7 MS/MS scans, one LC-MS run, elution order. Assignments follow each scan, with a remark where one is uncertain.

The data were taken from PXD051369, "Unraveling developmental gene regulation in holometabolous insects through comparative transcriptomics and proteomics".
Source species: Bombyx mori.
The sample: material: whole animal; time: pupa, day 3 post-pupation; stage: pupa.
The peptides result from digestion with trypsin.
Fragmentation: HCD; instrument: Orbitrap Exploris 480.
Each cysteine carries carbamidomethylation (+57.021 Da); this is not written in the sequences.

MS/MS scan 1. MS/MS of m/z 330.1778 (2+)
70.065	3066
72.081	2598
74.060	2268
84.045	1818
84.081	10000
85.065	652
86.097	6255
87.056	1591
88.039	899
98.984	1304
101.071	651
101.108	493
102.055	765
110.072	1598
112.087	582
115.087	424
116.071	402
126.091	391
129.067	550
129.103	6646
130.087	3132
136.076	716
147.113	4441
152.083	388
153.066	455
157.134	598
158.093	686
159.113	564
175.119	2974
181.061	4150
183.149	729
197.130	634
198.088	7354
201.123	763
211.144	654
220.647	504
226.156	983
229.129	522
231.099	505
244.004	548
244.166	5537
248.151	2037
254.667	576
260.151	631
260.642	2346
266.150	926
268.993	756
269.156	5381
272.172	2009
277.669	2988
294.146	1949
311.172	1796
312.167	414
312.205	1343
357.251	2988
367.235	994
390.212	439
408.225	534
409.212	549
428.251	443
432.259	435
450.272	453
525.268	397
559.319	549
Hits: no peptide assigned

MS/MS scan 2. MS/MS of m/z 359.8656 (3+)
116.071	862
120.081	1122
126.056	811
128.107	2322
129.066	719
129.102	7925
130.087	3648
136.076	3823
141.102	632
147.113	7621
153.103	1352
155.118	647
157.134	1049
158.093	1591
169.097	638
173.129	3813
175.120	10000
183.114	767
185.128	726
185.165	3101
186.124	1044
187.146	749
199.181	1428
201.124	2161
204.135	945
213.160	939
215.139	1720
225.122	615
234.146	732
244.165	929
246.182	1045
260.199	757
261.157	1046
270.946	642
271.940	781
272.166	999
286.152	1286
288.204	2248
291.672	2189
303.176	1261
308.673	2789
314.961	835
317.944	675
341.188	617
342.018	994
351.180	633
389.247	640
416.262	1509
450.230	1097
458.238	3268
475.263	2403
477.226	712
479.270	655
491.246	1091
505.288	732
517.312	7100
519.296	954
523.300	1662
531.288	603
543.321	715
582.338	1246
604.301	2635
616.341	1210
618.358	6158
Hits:
1) APRPTPPADR (confidence 0.65)
2) QYRDVQLR (confidence 0.15)
Peak annotations (best match):
116.071	862 unassigned
120.081	1122 unassigned
126.056	811 unassigned
128.107	2322 unassigned
129.066	719 unassigned
129.102	7925 unassigned
130.087	3648 unassigned
136.076	3823 unassigned
141.102	632 a2+
147.113	7621 unassigned
153.103	1352 unassigned
155.118	647 unassigned
157.134	1049 unassigned
158.093	1591 y1-NH3+
169.097	638 b2+
173.129	3813 unassigned
175.120	10000 y1+
183.114	767 unassigned
185.128	726 unassigned
185.165	3101 unassigned
186.124	1044 unassigned
187.146	749 unassigned
199.181	1428 unassigned
201.124	2161 unassigned
204.135	945 unassigned
213.160	939 unassigned
215.139	1720 unassigned
225.122	615 unassigned
234.146	732 unassigned
244.165	929 unassigned
246.182	1045 unassigned
260.199	757 unassigned
261.157	1046 unassigned
270.946	642 unassigned
271.940	781 unassigned
272.166	999 unassigned
286.152	1286 unassigned
288.204	2248 unassigned
291.672	2189 unassigned
303.176	1261 unassigned
308.673	2789 unassigned
314.961	835 unassigned
317.944	675 unassigned
341.188	617 unassigned
342.018	994 unassigned
351.180	633 unassigned
389.247	640 unassigned
416.262	1509 unassigned
450.230	1097 unassigned
458.238	3268 y4+
475.263	2403 unassigned
477.226	712 unassigned
479.270	655 unassigned
491.246	1091 unassigned
505.288	732 b5-H2O+
517.312	7100 unassigned
519.296	954 unassigned
523.300	1662 b5+
531.288	603 unassigned
543.321	715 unassigned
582.338	1246 unassigned
604.301	2635 unassigned
616.341	1210 unassigned
618.358	6158 unassigned

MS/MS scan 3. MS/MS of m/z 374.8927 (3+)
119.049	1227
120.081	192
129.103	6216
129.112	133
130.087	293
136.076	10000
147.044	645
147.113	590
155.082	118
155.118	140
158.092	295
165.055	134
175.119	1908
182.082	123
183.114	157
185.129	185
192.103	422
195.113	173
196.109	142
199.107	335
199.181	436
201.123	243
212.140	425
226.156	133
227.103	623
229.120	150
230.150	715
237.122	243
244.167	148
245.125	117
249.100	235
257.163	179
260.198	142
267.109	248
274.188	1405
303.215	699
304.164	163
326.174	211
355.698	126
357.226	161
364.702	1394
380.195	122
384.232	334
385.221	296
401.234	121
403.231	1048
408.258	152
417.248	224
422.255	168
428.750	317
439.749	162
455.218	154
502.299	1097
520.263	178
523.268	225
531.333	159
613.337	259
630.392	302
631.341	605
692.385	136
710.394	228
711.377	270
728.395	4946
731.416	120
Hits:
1) LIEHVIDKR (confidence 0.60)
Peak annotations:
119.049	1227 unassigned
120.081	192 unassigned
129.103	6216 unassigned
129.112	133 unassigned
130.087	293 unassigned
136.076	10000 unassigned
147.044	645 unassigned
147.113	590 unassigned
155.082	118 unassigned
155.118	140 unassigned
158.092	295 y1-NH3+
165.055	134 unassigned
175.119	1908 y1+
182.082	123 unassigned
183.114	157 unassigned
185.129	185 unassigned
192.103	422 unassigned
195.113	173 unassigned
196.109	142 unassigned
199.107	335 unassigned
199.181	436 a2+
201.123	243 unassigned
212.140	425 unassigned
226.156	133 unassigned
227.103	623 unassigned
229.120	150 unassigned
230.150	715 unassigned
237.122	243 unassigned
244.167	148 unassigned
245.125	117 unassigned
249.100	235 unassigned
257.163	179 y4-H2O++
260.198	142 unassigned
267.109	248 unassigned
274.188	1405 unassigned
303.215	699 y2+
304.164	163 unassigned
326.174	211 unassigned
355.698	126 unassigned
357.226	161 unassigned
364.702	1394 unassigned
380.195	122 unassigned
384.232	334 y6++
385.221	296 unassigned
401.234	121 unassigned
403.231	1048 unassigned
408.258	152 unassigned
417.248	224 unassigned
422.255	168 unassigned
428.750	317 unassigned
439.749	162 y7-H2O++
455.218	154 unassigned
502.299	1097 unassigned
520.263	178 unassigned
523.268	225 unassigned
531.333	159 y4+
613.337	259 unassigned
630.392	302 y5+
631.341	605 unassigned
692.385	136 unassigned
710.394	228 unassigned
711.377	270 unassigned
728.395	4946 unassigned
731.416	120 unassigned

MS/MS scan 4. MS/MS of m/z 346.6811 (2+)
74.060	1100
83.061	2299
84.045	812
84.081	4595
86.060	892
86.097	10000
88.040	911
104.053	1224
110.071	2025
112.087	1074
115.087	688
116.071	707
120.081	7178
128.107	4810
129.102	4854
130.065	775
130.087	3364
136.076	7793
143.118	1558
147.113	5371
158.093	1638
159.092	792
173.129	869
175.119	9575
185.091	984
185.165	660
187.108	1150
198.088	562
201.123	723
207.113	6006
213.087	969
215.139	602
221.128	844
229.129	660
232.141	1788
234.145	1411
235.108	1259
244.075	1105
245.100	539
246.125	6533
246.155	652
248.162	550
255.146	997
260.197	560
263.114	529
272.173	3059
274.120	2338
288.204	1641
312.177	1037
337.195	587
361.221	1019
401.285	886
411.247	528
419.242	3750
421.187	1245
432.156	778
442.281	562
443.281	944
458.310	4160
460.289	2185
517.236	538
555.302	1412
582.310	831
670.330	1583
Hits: not identified

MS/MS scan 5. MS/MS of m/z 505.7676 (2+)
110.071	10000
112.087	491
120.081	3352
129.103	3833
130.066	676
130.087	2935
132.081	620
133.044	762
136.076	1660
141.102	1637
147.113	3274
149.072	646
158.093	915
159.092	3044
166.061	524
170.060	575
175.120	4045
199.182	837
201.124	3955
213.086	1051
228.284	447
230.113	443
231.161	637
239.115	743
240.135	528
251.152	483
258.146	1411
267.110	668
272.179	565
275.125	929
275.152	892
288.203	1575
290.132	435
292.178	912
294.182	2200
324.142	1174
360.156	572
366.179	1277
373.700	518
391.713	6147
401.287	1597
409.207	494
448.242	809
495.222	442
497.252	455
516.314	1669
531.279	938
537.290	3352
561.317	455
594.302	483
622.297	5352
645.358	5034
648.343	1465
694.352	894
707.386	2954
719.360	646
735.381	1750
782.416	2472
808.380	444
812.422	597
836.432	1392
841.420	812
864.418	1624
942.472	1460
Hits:
1) DIHEDLLR (confidence 0.95)
Theoretical neutral mass: 1009.5193 Da
Precursor error: +1.4 ppm
Peak annotations:
110.071	10000 immonium H
112.087	491 immonium R-NH3
120.081	3352 unassigned
129.103	3833 unassigned
130.066	676 unassigned
130.087	2935 unassigned
132.081	620 unassigned
133.044	762 unassigned
136.076	1660 unassigned
141.102	1637 unassigned
147.113	3274 unassigned
149.072	646 unassigned
158.093	915 y1-NH3+
159.092	3044 unassigned
166.061	524 unassigned
170.060	575 unassigned
175.120	4045 y1+
199.182	837 unassigned
201.124	3955 a2+
213.086	1051 unassigned
228.284	447 unassigned
230.113	443 unassigned
231.161	637 unassigned
239.115	743 unassigned
240.135	528 unassigned
251.152	483 unassigned
258.146	1411 unassigned
267.110	668 unassigned
272.179	565 unassigned
275.125	929 unassigned
275.152	892 unassigned
288.203	1575 y2+
290.132	435 unassigned
292.178	912 unassigned
294.182	2200 unassigned
324.142	1174 unassigned
360.156	572 unassigned
366.179	1277 b3+
373.700	518 unassigned
391.713	6147 y6++
401.287	1597 y3+
409.207	494 unassigned
448.242	809 unassigned
495.222	442 b4+
497.252	455 precursor-NH3++
516.314	1669 y4+
531.279	938 unassigned
537.290	3352 unassigned
561.317	455 unassigned
594.302	483 unassigned
622.297	5352 unassigned
645.358	5034 y5+
648.343	1465 unassigned
694.352	894 unassigned
707.386	2954 unassigned
719.360	646 unassigned
735.381	1750 unassigned
782.416	2472 y6+
808.380	444 unassigned
812.422	597 unassigned
836.432	1392 unassigned
841.420	812 unassigned
864.418	1624 unassigned
942.472	1460 unassigned

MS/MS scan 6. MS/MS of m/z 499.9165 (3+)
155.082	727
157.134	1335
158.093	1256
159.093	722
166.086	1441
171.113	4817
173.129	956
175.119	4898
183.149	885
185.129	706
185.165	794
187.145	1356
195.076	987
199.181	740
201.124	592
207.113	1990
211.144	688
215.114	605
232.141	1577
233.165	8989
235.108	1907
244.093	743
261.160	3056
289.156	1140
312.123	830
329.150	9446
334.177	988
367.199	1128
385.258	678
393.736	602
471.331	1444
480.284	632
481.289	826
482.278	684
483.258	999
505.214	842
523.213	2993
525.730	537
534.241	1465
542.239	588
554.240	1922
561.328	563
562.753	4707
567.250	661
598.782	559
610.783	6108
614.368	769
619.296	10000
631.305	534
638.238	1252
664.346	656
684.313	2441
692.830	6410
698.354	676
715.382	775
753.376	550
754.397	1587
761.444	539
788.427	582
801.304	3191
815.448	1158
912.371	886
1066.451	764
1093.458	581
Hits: unknown

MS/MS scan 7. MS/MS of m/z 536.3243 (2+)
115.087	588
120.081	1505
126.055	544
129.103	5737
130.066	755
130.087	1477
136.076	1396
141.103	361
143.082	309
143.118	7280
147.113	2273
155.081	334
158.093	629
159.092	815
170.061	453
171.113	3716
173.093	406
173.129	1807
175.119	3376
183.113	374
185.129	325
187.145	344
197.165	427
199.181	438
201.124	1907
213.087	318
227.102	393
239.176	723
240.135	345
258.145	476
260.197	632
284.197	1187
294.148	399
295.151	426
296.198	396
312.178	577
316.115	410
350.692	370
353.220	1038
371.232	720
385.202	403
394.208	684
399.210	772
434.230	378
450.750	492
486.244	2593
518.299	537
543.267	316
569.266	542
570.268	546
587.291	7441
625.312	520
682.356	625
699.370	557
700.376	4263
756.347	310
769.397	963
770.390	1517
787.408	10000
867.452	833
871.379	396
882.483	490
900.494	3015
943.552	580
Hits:
1) KDDINLLLK (confidence 0.75)
Peak annotations:
115.087	588 unassigned
120.081	1505 unassigned
126.055	544 unassigned
129.103	5737 y1-H2O+
130.066	755 unassigned
130.087	1477 y1-NH3+
136.076	1396 unassigned
141.103	361 unassigned
143.082	309 unassigned
143.118	7280 unassigned
147.113	2273 y1+
155.081	334 unassigned
158.093	629 unassigned
159.092	815 unassigned
170.061	453 unassigned
171.113	3716 unassigned
173.093	406 unassigned
173.129	1807 unassigned
175.119	3376 unassigned
183.113	374 unassigned
185.129	325 unassigned
187.145	344 unassigned
197.165	427 unassigned
199.181	438 unassigned
201.124	1907 unassigned
213.087	318 unassigned
227.102	393 b2-NH3+
239.176	723 unassigned
240.135	345 unassigned
258.145	476 unassigned
260.197	632 y2+
284.197	1187 unassigned
294.148	399 unassigned
295.151	426 unassigned
296.198	396 unassigned
312.178	577 unassigned
316.115	410 unassigned
350.692	370 unassigned
353.220	1038 unassigned
371.232	720 unassigned
385.202	403 unassigned
394.208	684 unassigned
399.210	772 unassigned
434.230	378 unassigned
450.750	492 unassigned
486.244	2593 unassigned
518.299	537 unassigned
543.267	316 unassigned
569.266	542 b5-NH3+
570.268	546 unassigned
587.291	7441 unassigned
625.312	520 unassigned
682.356	625 unassigned
699.370	557 b6+
700.376	4263 unassigned
756.347	310 unassigned
769.397	963 unassigned
770.390	1517 unassigned
787.408	10000 unassigned
867.452	833 unassigned
871.379	396 unassigned
882.483	490 unassigned
900.494	3015 unassigned
943.552	580 y8+